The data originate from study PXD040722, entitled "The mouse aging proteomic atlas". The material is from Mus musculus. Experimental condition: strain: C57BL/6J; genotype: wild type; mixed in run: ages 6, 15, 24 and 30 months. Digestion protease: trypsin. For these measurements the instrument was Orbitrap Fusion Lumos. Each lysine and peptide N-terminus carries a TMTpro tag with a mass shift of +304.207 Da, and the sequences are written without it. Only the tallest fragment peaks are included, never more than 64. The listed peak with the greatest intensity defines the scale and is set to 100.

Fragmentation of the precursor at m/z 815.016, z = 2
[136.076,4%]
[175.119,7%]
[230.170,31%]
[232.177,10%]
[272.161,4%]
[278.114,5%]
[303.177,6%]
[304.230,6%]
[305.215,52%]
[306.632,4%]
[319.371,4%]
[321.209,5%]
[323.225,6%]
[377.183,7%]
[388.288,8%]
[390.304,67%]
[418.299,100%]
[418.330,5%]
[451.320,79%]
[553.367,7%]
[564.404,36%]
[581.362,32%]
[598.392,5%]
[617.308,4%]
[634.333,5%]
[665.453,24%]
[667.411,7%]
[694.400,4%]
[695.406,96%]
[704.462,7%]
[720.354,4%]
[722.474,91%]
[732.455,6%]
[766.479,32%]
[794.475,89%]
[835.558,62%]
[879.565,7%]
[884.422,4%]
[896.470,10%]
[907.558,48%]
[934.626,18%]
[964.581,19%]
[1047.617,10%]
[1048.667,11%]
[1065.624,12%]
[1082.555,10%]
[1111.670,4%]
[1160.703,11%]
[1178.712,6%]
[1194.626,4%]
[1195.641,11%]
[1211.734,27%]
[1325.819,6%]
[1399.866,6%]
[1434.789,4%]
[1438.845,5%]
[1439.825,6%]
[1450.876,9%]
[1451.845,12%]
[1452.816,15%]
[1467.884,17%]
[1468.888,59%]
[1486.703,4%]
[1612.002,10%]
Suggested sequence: IYNVIGTLK
Reliability: confident
Other contenders: none found
Modified residues: only the fixed ones; Elemental formula: C64[13C]14H131N13[15N]4O19; Theoretical neutral mass: 1628.0158 Da; Intensity explained: 75%; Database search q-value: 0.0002; Measured neutral mass: 1628.017 Da; Residues the ladder does not order: none
Ions assigned:
[136.076,4%] "imm Y"
[175.119,7%] "?"
[230.170,31%] "?"
[232.177,10%] "?"
[272.161,4%] "IGT internal"
[278.114,5%] "YN internal"
[303.177,6%] "?"
[304.230,6%] "?"
[305.215,52%] "tag ion"
[306.632,4%] "?"
[319.371,4%] "?"
[321.209,5%] "?"
[323.225,6%] "?"
[377.183,7%] "YNV internal"
[388.288,8%] "?"
[390.304,67%] "a1"
[418.299,100%] "b1"
[418.330,5%] "?"
[451.320,79%] "y1"
[553.367,7%] "a2"
[564.404,36%] "y2"
[581.362,32%] "b2"
[598.392,5%] "?"
[617.308,4%] "?"
[634.333,5%] "?"
[665.453,24%] "y3"
[667.411,7%] "a3"
[694.400,4%] "?"
[695.406,96%] "b3"
[704.462,7%] "y4-H2O"
[720.354,4%] "?"
[722.474,91%] "y4"
[732.455,6%] "?"
[766.479,32%] "a4"
[794.475,89%] "b4"
[835.558,62%] "y5"
[879.565,7%] "a5"
[884.422,4%] "?"
[896.470,10%] "?"
[907.558,48%] "b5"
[934.626,18%] "y6"
[964.581,19%] "b6"
[1047.617,10%] "b7-H2O"
[1048.667,11%] "y7"
[1065.624,12%] "b7"
[1082.555,10%] "?"
[1111.670,4%] "?"
[1160.703,11%] "b8-H2O"
[1178.712,6%] "b8"
[1194.626,4%] "?"
[1195.641,11%] "?"
[1211.734,27%] "y8"
[1325.819,6%] "?"
[1399.866,6%] "?"
[1434.789,4%] "?"
[1438.845,5%] "?"
[1439.825,6%] "?"
[1450.876,9%] "?"
[1451.845,12%] "?"
[1452.816,15%] "?"
[1467.884,17%] "?"
[1468.888,59%] "?"
[1486.703,4%] "?"
[1612.002,10%] "?"